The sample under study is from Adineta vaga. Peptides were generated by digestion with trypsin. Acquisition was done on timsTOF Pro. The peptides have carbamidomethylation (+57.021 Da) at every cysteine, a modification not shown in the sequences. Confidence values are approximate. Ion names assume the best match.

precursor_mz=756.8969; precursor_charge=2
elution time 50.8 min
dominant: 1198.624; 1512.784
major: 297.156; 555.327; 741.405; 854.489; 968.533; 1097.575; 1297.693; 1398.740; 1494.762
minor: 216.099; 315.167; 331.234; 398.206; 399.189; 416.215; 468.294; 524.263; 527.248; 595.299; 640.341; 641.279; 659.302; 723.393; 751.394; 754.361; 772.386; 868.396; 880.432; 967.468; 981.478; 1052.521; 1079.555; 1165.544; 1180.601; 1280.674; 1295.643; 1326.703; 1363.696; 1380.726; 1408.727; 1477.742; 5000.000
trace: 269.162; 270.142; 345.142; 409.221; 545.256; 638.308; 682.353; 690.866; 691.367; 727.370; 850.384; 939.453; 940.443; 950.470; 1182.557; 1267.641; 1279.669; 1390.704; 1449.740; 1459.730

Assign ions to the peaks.
331.23: y3, 468.29: y4, 555.33: y5, 741.41: y6, 854.49: y7, 968.53: y8, 1097.58: y9, 1198.62: y10, 1297.69: y11, 1398.74: y12, 216.10: b2, 315.17: b3, 416.22: b4, 545.26: b5, 659.30: b6, 772.39: b7, 1182.56: b10, 1295.64: b11, 723.39: y6-H2O, 1280.67: y11-NH3, 640.34: y11-H2O^2, 1380.73: y12-H2O, 690.87: y12-H2O^2, 691.37: y12-NH3^2, 297.16: b3-H2O, 398.21: b4-H2O, 399.19: b4-NH3, 527.25: b5-H2O, 1267.64: a11, 1512.78: precursor, 345.14: internal TEN, 409.22: internal SHLA, 524.26: internal LWSH

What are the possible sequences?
{"NTVTENLWSHLAK": "99%"}

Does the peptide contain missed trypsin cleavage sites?
None.

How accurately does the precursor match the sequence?
Theory gives m/z 756.8939; the error is then +4.0 ppm.

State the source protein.
Aminopeptidase (EDS130_LOCUS11504, A0A814C090, Adineta ricciae), residues 482 to 494; it is shared, with other genes numbering 10.